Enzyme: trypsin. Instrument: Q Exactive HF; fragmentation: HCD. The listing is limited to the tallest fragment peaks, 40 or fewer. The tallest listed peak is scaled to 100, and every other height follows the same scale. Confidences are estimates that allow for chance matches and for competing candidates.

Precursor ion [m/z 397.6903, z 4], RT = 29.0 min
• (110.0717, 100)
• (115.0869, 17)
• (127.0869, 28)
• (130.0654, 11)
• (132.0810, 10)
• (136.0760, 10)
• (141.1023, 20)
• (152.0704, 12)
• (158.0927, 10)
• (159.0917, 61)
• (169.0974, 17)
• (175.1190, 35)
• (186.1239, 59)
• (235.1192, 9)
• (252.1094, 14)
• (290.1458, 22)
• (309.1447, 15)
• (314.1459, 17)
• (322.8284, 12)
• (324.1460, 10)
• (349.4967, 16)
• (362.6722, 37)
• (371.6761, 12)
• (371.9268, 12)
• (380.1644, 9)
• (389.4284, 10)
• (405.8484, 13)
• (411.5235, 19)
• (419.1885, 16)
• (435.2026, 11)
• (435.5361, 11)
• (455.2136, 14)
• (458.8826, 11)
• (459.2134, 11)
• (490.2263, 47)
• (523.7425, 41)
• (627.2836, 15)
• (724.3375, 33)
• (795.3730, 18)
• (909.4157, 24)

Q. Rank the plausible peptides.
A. NVAAWHNAPHAEDR [very high]

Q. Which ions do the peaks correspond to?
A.
- imm. H, 110.0717
- int AP-CO, 141.1023
- y1-NH3, 158.0927
- imm. W, 159.0917
- int AP, 169.0974
- y1, 175.1190
- a2, 186.1239
- int PH, 235.1192
- int HN, 252.1094
- y2, 290.1458
- y5 2+, 314.1459
- int WH, 324.1460
- y9 3+, 349.4967
- y6 2+, 362.6722
- y10 3+, 411.5235
- y3, 419.1885
- y11 3+, 435.2026
- y11 3+ M+1, 435.5361
- y8 2+, 455.2136
- y12 3+, 458.8826
- y12 3+ M+1, 459.2134
- y4, 490.2263
- y9 2+, 523.7425
- y5, 627.2836
- y6, 724.3375
- y7, 795.3730
- y8, 909.4157

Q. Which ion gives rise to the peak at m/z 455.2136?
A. Peak at m/z 455.2136, assigned y8 2+: the last 8 residues (NAPHAEDR), charge 2+.

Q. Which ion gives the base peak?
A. Assignment for m/z 110.0717: imm. H, i.e. the immonium ion of histidine.

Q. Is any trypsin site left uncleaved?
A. Zero.

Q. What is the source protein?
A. Galactolipid galactosyltransferase SFR2, chloroplastic (SFR2, Q93Y07, Arabidopsis thaliana), residues 137 to 150 (not unique: other genes encoding it, 1).